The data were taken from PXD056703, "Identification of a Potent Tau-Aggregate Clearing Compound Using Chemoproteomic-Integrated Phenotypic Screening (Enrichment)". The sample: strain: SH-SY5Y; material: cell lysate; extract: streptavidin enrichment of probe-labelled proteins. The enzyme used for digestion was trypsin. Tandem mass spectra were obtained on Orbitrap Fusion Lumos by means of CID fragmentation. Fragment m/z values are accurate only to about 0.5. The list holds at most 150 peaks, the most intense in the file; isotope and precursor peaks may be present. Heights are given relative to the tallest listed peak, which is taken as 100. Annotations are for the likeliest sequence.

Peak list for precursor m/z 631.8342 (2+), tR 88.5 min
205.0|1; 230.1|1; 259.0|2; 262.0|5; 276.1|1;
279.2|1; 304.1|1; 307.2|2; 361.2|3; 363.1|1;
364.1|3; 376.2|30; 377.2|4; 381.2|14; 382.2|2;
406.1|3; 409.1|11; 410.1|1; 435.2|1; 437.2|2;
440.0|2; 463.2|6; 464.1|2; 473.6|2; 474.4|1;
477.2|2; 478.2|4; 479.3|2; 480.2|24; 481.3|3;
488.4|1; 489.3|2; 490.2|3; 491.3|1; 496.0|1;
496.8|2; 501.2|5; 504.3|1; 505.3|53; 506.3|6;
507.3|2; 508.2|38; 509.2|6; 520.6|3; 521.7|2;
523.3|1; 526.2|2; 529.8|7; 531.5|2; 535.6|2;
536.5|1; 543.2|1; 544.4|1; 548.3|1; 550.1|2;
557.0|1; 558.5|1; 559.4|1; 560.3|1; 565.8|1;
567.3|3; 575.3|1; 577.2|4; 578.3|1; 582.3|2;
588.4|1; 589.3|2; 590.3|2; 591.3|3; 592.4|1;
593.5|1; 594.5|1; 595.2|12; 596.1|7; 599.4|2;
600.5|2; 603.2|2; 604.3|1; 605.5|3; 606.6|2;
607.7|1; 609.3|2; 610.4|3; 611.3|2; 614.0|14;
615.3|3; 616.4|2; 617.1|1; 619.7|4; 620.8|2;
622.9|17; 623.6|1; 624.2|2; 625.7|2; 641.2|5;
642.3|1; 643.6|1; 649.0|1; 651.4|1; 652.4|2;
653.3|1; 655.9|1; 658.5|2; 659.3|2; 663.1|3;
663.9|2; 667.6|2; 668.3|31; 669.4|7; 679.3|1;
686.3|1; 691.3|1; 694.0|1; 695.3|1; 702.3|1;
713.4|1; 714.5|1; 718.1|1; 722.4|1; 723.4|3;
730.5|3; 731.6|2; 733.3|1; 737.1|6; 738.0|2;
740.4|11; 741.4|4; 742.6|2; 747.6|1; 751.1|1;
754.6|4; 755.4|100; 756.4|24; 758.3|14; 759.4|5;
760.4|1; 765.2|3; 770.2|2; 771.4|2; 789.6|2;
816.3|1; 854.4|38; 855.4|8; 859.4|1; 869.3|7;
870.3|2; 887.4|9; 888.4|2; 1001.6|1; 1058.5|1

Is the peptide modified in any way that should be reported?
Yes, namely a TMT 6/10/11-plex tag on K9.

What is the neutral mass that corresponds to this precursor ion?
1261.654 Da, the result of (m/z minus 1.00728) times 2.

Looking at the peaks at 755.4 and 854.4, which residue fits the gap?
For a gap of 99.0, the match is valine (V), with residue mass 99.1.

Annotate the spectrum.
y1 (376.2); y2 (505.3); y3 (668.3); y4 (755.4); y5 (854.4); y6++ (501.2); b3 (262.0); b4 (409.1); b5 (508.2); b6 (595.2); b7 (758.3); b8 (887.4); b5-H2O (490.2); b6-H2O (577.2); b7-H2O (740.4); b8-H2O (869.3); a4 (381.2); a5 (480.2); precursor-H2O++ (622.9); y1 13C (377.2); b4 13C (410.1); y2 13C (506.3); b5 13C (509.2); b6-H2O 13C (578.3); y3 13C (669.4); b7-H2O 13C (741.4); y4 13C (756.4); b7 13C (759.4); y5 13C (855.4); b8-H2O 13C (870.3); b8 13C (888.4)

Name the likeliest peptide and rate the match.
- GFGFVSYEK[TMT6plex]: 99%